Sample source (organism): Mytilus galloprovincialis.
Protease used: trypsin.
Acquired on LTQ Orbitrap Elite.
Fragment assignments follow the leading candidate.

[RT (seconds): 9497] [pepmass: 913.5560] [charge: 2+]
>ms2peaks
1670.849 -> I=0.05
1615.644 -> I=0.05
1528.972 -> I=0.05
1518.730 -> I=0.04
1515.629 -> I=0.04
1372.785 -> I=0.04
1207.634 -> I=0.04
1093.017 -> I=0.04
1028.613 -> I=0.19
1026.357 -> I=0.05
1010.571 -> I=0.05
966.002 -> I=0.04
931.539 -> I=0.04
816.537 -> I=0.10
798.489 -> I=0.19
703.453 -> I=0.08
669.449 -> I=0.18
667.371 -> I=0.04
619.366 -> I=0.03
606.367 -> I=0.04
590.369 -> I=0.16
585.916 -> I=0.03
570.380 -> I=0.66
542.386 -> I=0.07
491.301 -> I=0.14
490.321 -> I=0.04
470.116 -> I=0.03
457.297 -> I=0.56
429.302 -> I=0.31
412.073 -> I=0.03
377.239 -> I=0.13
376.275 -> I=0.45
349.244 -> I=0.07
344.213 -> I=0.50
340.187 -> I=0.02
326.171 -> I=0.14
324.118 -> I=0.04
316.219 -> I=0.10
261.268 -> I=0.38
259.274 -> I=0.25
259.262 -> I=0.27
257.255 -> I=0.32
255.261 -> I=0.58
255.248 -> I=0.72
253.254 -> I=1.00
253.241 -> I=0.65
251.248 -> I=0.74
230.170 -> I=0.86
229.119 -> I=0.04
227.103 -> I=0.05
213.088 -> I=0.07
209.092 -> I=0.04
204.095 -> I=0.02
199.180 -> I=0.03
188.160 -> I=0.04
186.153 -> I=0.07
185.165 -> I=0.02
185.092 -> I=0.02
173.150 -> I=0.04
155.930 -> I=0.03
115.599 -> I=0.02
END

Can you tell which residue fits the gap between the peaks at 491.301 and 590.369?
For a gap of 99.068, the match is valine (V), with residue mass 99.068.

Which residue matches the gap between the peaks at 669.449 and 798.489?
A residue mass of 129.043, that of glutamate (E), matches the observed gap of 129.040.

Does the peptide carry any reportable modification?
Yes: a TMT 6/10/11-plex tag on the N-terminus and a TMT 6/10/11-plex tag on K12.

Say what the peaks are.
{"y(1) +K[+229.1629]": 376.275, "y(2) +D": 491.301, "y(3) +V": 590.369, "y(4) +I": 703.453, "y(5) +L": 816.537, "y(7) +PD": 1028.613, "b(1) +[+229.1629]-N": 344.213, "b(2) +L": 457.297, "b(3) +L": 570.380, "b(4) +V": 669.449, "b(5) +E": 798.489, "b(7) +PD": 1010.571, "a(1)": 316.219, "a(2)": 429.302, "a(3)": 542.386, "internal VEP": 326.171, "intact tag": 230.170}

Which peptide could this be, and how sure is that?
[+229.1629]-NLLVEPDLIVDK[+229.1629]
Assignment confidence: confident, 99%

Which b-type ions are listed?
b1, b2, b3, b4, b5 and b7.

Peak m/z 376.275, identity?
At m/z 376.275: y(1), corresponding to the last residue (K), charge 1+.

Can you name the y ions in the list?
y1, y2, y3, y4, y5 and y7.

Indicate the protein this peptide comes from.
Extended synaptotagmin-2 (MGAL_10B067209, A0A8B6FLN2), residues 426 to 437 (other genes whose proteins hold it: 1).